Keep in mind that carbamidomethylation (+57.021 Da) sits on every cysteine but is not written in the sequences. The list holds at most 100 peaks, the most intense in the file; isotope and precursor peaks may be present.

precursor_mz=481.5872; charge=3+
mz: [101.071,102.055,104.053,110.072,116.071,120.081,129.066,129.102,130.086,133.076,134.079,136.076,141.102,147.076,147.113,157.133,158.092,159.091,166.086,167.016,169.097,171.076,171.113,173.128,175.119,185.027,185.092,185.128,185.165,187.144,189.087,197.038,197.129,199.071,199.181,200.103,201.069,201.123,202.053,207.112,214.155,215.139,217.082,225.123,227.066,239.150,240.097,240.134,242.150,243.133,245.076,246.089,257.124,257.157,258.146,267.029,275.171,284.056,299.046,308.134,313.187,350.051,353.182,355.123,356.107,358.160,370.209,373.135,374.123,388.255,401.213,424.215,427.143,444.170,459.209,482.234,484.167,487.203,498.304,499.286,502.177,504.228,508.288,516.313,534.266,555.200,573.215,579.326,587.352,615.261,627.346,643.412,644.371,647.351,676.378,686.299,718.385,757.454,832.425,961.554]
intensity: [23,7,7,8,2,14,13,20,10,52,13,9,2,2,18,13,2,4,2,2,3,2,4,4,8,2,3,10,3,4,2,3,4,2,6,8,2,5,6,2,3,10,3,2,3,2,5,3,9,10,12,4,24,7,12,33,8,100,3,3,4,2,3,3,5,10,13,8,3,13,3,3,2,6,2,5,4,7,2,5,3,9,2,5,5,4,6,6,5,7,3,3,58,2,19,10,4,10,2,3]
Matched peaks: 644.37 -> y6 | 257.12 -> GAQ internal | 101.07 -> Q immonium | 129.10 -> y1-H2O | 147.11 -> y1 | 370.21 -> QLQ internal | 388.26 -> y3 | 258.15 -> y2-NH3 | 686.30 -> b6 | 243.13 -> b2 | 757.45 -> y7 | 130.09 -> y1-NH3 | 215.14 -> a2 | 358.16 -> b3 | 242.15 -> ALG internal | 373.14 -> DEQ internal | 275.17 -> y2 | 615.26 -> b5 | 487.20 -> b4 | 102.06 -> E immonium | 444.17 -> DEQA internal | 587.35 -> y5 | 516.31 -> y4 | 499.29 -> y4-NH3 | 313.19 -> QAL internal | 627.35 -> y6-NH3 | 502.18 -> EDEQ internal | 355.12 -> DEQ-H2O internal | 225.12 -> b2-H2O | 459.21 -> a4 | 498.30 -> y4-H2O
Peptide: IEDEQALGAQLQK
Conf.: almost certain
PTMs: none; Molecular formula: C61H103N17O23; Calculated mass: 1441.7413 Da; Mass error: -1.0 ppm; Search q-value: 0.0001; Measured neutral mass: 1441.740 Da; Stretches of unproven order: I1-E2

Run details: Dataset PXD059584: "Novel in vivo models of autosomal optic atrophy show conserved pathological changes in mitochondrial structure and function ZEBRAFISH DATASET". The sample was prepared from Danio rerio. For digestion, trypsin was used. The data come from Q Exactive. Where isotope peaks gave a fragment's charge, it was converted to its singly charged m/z.